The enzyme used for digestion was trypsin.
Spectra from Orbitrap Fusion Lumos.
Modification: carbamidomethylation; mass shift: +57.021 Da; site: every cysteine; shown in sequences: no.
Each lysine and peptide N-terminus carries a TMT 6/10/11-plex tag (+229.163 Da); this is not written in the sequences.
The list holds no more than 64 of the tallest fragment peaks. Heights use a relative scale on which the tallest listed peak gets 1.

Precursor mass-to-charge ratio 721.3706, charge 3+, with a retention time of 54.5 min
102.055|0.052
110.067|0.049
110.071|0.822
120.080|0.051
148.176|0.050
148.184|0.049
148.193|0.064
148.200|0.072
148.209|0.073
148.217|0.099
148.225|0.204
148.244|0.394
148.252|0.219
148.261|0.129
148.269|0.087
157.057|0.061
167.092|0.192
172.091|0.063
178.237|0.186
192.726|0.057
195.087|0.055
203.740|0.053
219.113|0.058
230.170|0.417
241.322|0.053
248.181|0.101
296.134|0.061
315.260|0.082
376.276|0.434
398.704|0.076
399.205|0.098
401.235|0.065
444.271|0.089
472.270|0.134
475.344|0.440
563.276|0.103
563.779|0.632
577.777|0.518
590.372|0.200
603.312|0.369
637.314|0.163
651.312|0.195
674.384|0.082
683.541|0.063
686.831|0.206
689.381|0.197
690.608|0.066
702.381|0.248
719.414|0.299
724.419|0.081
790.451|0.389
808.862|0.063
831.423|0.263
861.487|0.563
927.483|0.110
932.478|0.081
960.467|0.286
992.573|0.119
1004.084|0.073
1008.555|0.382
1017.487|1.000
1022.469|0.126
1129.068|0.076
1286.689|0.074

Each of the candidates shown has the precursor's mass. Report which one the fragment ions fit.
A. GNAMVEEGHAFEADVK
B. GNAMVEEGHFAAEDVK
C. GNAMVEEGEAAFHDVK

GNAMVEEGHFAAEDVK, candidate B.

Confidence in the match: 0.99
Labelled peaks:
376.276 y1
475.344 y2
590.372 y3
719.414 y4
790.451 y5
861.487 y6
1008.555 y7
401.235 b2
472.270 b3
603.312 b4
702.381 b5
831.423 b6
960.467 b7
1017.487 b8
577.777 b9²⁺
651.312 b10²⁺
686.831 b11²⁺
674.384 a5
932.478 a7
167.092 internal GH-CO
195.087 internal GH
219.113 internal FA
102.055 imm E
110.071 imm H
120.080 imm F
230.170 whole tag